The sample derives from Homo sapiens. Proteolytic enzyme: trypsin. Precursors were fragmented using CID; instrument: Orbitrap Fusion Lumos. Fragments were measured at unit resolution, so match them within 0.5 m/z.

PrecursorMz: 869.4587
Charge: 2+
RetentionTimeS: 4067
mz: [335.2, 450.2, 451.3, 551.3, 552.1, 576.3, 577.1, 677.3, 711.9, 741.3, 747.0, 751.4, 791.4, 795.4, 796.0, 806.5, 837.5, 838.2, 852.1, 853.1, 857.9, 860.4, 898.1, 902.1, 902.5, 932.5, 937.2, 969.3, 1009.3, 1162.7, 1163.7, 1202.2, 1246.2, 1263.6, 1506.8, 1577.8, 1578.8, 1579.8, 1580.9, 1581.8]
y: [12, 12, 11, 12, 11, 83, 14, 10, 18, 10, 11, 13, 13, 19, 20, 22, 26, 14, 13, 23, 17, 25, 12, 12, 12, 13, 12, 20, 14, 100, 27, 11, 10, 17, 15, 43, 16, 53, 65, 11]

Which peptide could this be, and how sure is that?
(tmtpro)-GITTEQLDALGC(cam)R
Match probability: 0.99

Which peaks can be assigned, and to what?
y2 +C(cam)R 335.2, y5 +ALG 576.3, y8 +QLD 932.5, y11 +TTE 1263.6, b4 677.3, b5 +E 806.5, b8 or y10 1162.7, precursor-H2O(2+) 860.4

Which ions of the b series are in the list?
b4 and b5.